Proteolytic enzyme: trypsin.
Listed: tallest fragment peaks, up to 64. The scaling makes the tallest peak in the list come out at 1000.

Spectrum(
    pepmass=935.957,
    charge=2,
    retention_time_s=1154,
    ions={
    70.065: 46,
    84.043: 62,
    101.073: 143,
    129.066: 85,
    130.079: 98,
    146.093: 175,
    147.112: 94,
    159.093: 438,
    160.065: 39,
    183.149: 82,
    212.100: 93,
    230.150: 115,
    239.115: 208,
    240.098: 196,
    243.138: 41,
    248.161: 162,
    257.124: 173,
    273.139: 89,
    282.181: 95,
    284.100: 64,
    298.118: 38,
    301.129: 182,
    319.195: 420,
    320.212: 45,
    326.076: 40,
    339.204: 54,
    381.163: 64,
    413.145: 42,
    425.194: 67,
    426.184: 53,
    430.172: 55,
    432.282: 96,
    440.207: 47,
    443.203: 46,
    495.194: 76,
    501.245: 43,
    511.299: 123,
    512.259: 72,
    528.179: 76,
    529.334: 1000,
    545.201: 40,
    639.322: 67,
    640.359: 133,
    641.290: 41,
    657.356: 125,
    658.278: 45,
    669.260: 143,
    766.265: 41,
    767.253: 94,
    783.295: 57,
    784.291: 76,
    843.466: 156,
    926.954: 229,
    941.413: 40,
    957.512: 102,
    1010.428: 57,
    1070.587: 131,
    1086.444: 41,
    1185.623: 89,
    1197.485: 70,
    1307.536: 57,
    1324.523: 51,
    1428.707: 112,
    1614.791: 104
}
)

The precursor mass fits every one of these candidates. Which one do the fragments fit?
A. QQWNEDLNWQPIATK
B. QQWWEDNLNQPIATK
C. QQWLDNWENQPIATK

A

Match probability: 99%
Peak labels: 147.112 is y1 | 248.161 is y2 | 319.195 is y3 | 432.282 is y4 | 529.334 is y5 | 843.466 is y7 | 957.512 is y8 | 1070.587 is y9 | 1185.623 is y10 | 1428.707 is y12 | 1614.791 is y13 | 257.124 is b2 | 443.203 is b3 | 230.150 is y2-H2O | 640.359 is y6-NH3 | 239.115 is b2-H2O | 240.098 is b2-NH3 | 425.194 is b3-H2O | 669.260 is b5-NH3 | 783.295 is b6-H2O | 784.291 is b6-NH3 | 1010.428 is b8-H2O | 1197.485 is b9-NH3 | 101.073 is a1 | 926.954 is precursor-H2O++ | 273.139 is WN-CO internal | 282.181 is PIA internal | 301.129 is WN internal | 339.204 is QPI internal | 430.172 is WNE internal | 545.201 is WNED internal | 70.065 is imm. P | 84.043 is imm. E-H2O | 159.093 is imm. W